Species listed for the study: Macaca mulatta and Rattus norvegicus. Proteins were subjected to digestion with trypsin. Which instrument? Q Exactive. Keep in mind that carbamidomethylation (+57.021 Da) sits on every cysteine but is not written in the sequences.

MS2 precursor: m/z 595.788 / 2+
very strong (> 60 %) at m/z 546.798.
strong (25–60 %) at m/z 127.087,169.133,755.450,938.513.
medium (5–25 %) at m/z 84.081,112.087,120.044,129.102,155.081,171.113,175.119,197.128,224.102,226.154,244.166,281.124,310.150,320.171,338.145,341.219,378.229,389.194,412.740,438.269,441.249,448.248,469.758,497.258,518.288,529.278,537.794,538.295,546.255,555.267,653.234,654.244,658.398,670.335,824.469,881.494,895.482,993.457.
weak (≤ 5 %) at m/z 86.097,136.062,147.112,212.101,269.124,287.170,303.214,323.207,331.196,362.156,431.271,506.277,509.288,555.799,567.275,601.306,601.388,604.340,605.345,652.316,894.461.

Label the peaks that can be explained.
ion	m/z
prec-H3PO4^2+	546.798
y7	755.450
y10-H3PO4	938.513
a2	127.087
b5-H3PO4	338.145
y11-H3PO4^2+	518.288
y1	175.119
b2	155.081
y9-H3PO4^2+	441.249
y6	658.398
y7^2+	378.229
imm K-NH3	84.081
y8-H3PO4	824.469
y8-H3PO4^2+	412.740
imm R-NH3	112.087
y10-H3PO4^2+	469.758
internal GL	171.113
y9-H3PO4	881.494
b3	212.101
y2	303.214
b4	269.124
y11^2+	567.275
y3	431.271
imm L/I	86.097

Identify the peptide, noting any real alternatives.
GPGGS(+79.97)PGGLQKR
Reliability: firm

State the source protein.
Protein phosphatase 1 regulatory subunit 14 (PPP1R14A, F6XFX8, Macaca mulatta), residues 22 to 33 (not unique: other genes encoding it, 1).

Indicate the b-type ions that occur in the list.
b2, b3 and b4.

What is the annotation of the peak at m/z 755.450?
Peak at m/z 755.450, assigned y7: the last 7 residues (PGGLQKR), charge 1+.

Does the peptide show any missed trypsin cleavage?
Cleavage was missed after K11, for a total of 1.